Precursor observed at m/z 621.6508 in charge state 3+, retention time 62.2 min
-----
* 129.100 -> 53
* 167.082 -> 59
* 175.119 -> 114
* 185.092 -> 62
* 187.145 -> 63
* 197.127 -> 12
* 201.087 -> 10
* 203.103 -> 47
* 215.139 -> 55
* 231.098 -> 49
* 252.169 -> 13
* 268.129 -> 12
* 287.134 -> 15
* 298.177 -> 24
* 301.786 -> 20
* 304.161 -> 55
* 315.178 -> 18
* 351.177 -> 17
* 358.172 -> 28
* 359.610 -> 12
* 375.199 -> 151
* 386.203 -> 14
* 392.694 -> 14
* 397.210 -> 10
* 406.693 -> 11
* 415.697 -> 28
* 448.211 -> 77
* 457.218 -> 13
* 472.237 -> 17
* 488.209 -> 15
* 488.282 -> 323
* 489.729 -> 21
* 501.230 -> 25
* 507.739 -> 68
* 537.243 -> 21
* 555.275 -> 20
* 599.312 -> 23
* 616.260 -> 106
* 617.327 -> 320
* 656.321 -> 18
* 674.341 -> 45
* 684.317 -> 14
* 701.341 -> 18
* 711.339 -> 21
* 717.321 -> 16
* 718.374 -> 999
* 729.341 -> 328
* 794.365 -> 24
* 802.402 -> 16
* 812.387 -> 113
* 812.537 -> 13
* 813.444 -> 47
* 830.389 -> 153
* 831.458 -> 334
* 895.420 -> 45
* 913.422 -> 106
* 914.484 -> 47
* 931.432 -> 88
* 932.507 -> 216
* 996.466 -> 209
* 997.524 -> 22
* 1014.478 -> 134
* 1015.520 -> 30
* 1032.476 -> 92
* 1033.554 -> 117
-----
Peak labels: 175.119 is y1+ +R, 304.161 is y2+ +E, 375.199 is y3+ +A, 488.282 is y4+ +L, 617.327 is y5+ +E, 718.374 is y6+ +T, 831.458 is y7+ +L, 932.507 is y8+ +T, 1033.554 is y9+ +T, 386.203 is b4+, 501.230 is b5+ +D, 616.260 is b6+ +D, 729.341 is b7+ +L, 830.389 is b8+ +T, 415.697 is b8++, 931.432 is b9+ +T, 1032.476 is b10+ +T, 287.134 is y2-NH3+, 358.172 is y3-NH3+, 599.312 is y5-H2O+, 701.341 is y6-NH3+, 351.177 is y6-NH3++, 813.444 is y7-H2O+, 914.484 is y8-H2O+, 185.092 is b4-NH3++, 711.339 is b7-H2O+, 812.387 is b8-H2O+, 406.693 is b8-H2O++, 913.422 is b9-H2O+, 457.218 is b9-H2O++, 1014.478 is b10-H2O+, 507.739 is b10-H2O++, 187.145 is int. LT-CO, 197.127 is int. LT-H2O, 201.087 is int. AE, 203.103 is int. TT, 215.139 is int. LT, 231.098 is int. TE, 472.237 is int. KDDL
ID: AGEKDDLTTTLTELAER 0.99
Monoisotopic mass: 1861.9269 Da | Precursor error: +2.0 ppm | Matched intensity: 84% | Backbone bonds with an ion: 13 of 16 | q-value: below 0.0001 | Protein match: Uncharacterized protein (SMACR_03195, A0A8S9A3F4) | Measured neutral mass: 1861.931 Da | Order not shown by the fragments: A1-K4

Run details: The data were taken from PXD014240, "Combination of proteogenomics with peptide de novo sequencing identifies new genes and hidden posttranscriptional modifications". The sample derives from Sordaria macrospora. The peptides come from proteins digested with trypsin.